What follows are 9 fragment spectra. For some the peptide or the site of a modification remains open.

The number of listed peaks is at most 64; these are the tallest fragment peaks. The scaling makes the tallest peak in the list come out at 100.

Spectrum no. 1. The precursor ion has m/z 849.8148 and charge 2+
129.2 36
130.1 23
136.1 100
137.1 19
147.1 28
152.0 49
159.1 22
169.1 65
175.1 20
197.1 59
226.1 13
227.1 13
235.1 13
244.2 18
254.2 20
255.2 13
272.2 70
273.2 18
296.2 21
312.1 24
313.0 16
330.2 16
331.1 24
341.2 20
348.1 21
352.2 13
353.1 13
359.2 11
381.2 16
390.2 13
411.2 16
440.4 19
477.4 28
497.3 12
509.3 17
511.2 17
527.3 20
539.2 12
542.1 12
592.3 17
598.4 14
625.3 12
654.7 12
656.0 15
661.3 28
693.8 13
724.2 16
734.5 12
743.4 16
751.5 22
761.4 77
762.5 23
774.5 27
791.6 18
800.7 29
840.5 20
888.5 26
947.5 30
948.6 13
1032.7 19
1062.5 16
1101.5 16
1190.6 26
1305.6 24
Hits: no peptide assigned

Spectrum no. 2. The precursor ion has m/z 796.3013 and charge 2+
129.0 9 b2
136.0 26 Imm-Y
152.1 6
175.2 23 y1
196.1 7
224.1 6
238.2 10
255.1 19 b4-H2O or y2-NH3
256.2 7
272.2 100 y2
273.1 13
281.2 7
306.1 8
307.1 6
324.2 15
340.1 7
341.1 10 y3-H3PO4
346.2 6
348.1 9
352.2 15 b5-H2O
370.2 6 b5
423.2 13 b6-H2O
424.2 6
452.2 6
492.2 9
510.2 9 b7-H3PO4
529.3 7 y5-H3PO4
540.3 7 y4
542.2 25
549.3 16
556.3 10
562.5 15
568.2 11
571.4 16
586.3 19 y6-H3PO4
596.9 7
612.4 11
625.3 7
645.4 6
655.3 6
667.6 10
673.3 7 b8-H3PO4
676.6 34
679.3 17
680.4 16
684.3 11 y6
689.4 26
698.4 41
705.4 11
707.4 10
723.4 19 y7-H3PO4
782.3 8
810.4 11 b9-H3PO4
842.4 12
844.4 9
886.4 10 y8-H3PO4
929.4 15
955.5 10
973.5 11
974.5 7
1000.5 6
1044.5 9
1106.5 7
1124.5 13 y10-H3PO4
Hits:
- AGGSPAS(ph)YHGSTS(ph)PR [leaning]
- AGGS(ph)PASYHGSTS(ph)PR [doubtful]
The doubt is over which residue is modified.
Organism: Mus musculus

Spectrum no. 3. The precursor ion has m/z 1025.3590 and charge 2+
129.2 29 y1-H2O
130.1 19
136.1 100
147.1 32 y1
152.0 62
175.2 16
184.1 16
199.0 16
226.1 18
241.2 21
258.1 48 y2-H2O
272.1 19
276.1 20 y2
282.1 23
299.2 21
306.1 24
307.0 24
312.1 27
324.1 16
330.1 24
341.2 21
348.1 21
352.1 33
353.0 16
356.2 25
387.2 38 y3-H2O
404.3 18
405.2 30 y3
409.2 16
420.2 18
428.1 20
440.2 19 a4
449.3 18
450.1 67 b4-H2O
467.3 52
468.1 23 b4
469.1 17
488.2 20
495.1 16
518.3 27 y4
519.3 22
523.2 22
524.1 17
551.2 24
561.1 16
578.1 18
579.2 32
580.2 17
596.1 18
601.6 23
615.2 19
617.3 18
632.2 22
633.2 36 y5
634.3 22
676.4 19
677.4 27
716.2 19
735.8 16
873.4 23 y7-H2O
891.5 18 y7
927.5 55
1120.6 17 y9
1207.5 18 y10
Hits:
- EGS(ph)NDEMSDNEEDLEEK [leaning]
- EGSNDEMS(ph)DNEEDLEEK [doubtful]
The doubt is over which residue is modified.
Organism: Mus musculus

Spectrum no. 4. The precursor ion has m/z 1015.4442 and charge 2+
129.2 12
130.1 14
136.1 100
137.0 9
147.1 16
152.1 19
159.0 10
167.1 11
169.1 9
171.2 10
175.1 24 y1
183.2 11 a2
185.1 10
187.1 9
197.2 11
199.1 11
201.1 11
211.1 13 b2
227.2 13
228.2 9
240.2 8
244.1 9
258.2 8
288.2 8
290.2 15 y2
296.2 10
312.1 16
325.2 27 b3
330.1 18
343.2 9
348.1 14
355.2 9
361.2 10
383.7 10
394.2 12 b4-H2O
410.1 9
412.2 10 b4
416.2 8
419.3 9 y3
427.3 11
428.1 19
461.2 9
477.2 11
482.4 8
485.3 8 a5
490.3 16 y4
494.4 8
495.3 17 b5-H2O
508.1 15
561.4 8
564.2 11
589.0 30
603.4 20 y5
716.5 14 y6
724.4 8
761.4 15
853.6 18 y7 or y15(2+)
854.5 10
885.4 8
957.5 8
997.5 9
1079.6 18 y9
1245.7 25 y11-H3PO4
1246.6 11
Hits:
- (pyro)-QVNSTSSPS(ph)PEHLLAEDR [leaning]
- (pyro)-QVNSTSS(ph)PSPEHLLAEDR [doubtful]
- (pyro)-QVNST(ph)SSPSPEHLLAEDR [doubtful]
The doubt is over which residue is modified.
Organism: Mus musculus

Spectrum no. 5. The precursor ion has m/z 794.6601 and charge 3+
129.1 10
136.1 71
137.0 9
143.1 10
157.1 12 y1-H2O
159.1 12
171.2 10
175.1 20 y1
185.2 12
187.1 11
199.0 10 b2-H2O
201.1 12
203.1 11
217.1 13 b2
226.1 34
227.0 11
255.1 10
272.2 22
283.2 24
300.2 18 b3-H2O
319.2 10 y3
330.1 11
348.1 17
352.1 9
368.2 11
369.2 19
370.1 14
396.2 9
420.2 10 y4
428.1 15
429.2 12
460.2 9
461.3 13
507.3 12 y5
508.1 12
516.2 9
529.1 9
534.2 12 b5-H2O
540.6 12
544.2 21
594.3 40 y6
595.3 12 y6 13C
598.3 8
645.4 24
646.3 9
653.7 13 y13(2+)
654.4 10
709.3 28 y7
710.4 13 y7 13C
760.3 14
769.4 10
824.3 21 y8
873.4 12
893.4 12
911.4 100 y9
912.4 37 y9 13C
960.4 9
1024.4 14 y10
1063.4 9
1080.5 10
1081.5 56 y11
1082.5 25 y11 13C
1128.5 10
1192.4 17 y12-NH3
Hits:
- DTTSFEDIS(ph)PQGISDDSSTGSR [leaning]
- DTTS(ph)FEDISPQGISDDSSTGSR [doubtful]
- DTT(ph)SFEDISPQGISDDSSTGSR [doubtful]
The doubt is over which residue is modified.
Organism: Mus musculus

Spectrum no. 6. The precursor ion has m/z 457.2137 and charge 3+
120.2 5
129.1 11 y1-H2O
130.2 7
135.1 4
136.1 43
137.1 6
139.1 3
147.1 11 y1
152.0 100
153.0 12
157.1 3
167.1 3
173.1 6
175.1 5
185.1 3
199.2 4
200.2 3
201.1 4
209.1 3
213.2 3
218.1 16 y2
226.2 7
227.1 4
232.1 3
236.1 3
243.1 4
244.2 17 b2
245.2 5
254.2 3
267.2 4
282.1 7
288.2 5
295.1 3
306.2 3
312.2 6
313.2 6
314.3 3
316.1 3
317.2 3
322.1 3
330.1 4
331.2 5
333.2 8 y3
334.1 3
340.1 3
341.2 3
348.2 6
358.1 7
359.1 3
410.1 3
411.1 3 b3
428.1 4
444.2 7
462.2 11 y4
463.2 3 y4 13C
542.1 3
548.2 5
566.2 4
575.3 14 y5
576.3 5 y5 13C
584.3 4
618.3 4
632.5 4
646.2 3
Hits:
- DKS(ph)PSSLLEDAK [tentative]
- DKSPSS(ph)LLEDAK [doubtful]
- DKSPS(ph)SLLEDAK [doubtful]
The doubt is over which residue is modified.
Organism: Mus musculus

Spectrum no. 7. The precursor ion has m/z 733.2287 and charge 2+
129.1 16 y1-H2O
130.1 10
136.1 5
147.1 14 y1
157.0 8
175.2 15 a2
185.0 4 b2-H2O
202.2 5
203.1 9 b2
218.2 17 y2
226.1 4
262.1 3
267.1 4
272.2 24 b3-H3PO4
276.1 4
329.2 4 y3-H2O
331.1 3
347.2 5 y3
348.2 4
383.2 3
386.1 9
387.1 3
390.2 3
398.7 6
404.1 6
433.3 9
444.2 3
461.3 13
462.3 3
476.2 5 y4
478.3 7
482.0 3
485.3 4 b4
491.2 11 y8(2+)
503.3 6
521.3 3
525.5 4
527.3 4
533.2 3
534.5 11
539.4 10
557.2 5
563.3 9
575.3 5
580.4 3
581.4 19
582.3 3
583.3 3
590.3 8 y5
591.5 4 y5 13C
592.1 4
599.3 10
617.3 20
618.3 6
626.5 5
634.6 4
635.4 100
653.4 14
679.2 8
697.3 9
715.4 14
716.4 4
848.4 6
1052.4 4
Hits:
- SDS(ph)DSS(ph)HNEEAK [tentative]
- SDSDS(ph)S(ph)HNEEAK [doubtful]
- SDS(ph)DS(ph)SHNEEAK [doubtful]
The doubt is over which residue is modified.
Organism: Mus musculus

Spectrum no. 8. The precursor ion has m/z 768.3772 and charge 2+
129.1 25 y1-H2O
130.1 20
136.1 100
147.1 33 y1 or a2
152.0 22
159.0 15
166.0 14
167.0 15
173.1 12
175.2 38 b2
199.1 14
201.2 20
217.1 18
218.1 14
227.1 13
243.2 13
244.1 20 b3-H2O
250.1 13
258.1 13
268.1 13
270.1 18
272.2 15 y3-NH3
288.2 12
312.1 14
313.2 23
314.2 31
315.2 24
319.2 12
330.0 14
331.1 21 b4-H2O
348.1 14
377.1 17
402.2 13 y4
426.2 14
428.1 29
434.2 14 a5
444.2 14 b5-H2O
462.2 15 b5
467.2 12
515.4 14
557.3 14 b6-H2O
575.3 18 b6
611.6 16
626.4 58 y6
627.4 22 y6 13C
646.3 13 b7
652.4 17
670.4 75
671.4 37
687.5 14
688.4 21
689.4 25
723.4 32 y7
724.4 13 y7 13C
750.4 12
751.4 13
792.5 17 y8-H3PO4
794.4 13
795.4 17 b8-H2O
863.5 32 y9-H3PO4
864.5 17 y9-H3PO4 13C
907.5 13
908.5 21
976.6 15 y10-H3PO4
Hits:
- SSSSLLAS(ph)PSHIAAK [confident]
Formula: C62H107N18O25P; Bond coverage: 7 of 14; Organism: Mus musculus

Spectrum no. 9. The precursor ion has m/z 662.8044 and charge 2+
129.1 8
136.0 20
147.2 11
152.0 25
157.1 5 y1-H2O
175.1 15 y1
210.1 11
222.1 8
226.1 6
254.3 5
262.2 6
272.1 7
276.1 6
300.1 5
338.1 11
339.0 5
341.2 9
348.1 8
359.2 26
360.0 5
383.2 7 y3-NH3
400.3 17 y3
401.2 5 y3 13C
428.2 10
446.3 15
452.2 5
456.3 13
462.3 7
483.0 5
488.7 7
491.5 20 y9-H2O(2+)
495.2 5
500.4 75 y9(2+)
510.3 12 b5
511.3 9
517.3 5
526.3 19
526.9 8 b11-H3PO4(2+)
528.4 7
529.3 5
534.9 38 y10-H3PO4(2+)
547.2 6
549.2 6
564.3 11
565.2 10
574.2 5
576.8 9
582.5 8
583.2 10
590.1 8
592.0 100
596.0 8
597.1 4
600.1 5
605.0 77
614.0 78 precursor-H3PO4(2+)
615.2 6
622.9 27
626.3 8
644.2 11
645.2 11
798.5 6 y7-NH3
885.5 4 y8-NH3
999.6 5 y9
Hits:
- GTS(ph)PSSATRPQR [fairly confident]
- GT(ph)SPSSATRPQR [doubtful]
The doubt is over which residue is modified.
Formula: C49H86N19O22P; Bond coverage: 4 of 11; Organism: Mus musculus

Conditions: The sample is from Mus musculus. The measurements were made on Orbitrap Fusion Lumos. Fragment tolerance: 0.5 m/z.